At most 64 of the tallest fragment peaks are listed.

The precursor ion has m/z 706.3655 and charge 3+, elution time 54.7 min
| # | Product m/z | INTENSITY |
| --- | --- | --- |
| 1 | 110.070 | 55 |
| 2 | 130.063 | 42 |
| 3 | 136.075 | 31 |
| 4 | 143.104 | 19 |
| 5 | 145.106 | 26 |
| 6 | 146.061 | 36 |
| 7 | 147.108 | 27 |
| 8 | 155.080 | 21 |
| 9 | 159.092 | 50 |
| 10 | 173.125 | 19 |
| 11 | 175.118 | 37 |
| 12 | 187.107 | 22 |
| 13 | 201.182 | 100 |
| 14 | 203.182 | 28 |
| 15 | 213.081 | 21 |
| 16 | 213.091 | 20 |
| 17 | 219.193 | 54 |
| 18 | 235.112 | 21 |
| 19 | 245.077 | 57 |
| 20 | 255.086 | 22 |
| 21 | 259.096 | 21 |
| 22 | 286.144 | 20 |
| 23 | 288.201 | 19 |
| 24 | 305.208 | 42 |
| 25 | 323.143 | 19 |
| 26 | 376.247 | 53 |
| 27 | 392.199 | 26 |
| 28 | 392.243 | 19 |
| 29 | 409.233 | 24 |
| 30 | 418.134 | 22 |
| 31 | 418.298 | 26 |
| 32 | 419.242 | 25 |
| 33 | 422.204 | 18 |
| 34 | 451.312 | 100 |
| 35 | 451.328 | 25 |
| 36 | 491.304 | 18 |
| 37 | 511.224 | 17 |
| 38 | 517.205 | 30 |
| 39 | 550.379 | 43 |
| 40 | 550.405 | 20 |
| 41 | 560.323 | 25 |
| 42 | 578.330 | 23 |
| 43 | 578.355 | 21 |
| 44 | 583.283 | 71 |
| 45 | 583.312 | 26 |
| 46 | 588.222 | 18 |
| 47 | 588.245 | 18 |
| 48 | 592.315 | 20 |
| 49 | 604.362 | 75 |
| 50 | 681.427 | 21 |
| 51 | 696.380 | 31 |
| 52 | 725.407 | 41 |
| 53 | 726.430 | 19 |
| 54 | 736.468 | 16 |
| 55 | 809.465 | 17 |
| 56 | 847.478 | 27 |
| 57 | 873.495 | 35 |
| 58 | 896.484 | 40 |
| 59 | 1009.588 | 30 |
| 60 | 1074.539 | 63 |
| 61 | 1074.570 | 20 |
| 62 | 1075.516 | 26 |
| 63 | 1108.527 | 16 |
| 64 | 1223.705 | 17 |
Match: (+42.01)-MEDVAVAHNVLSLLSSPHR
Assignment confidence: 0.99
Alternatives: n/a
Modifications: acetylation on the N-terminus
Formula: C91H149N27O29S
Monoisotopic mass: 2116.0735 Da
Precursor error: +0.5 ppm
Share of listed intensity explained: 23%
Bond coverage: 10 of 18
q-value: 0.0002
Measured neutral mass: 2116.075 Da
Residues whose order the peaks leave open: M1-D3, V6-V10, P17-H18
Assigned peaks: 110.070 = Imm-H, 146.061 = a1, 175.118 = y1, 392.199 = y3-NH3, 409.233 = y3, 418.134 = b3, 517.205 = b4, 583.283 = y5, 588.222 = b5, 696.380 = y6, 809.465 = y7, 896.484 = y8, 1009.588 = y9, 1108.527 = b10

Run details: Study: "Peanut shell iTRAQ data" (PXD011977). organism=Arachis hypogaea. Recorded for this sample: run type: fraction series; material: shell; extract: high-pH reversed-phase peptide fraction; itraq channels: mixed treatment conditions. Protein digestion was performed with trypsin. MS used: TripleTOF 5600.